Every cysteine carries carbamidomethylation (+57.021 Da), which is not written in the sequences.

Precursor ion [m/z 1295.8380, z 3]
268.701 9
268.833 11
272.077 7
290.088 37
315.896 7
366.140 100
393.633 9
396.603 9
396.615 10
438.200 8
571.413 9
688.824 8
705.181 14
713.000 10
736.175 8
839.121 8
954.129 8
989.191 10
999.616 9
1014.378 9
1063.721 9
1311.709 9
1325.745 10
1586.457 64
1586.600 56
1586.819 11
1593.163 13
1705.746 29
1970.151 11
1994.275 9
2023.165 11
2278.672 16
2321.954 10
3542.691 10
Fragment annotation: none
What it could be: unknown
Neutral mass: 3884.492 Da

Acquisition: The material is from Homo sapiens. Recorded for this sample: strain: U2OS expressing HA-RelA; material: HA-RelA immunoprecipitate from cell lysate; genotype: stable HA-RelA expression; extract: TiO2 phosphopeptide enrichment; medium: DMEM with 10% fetal bovine serum. Proteins were digested with trypsin. Mass spectrometer Q Exactive HF, fragmentation CID.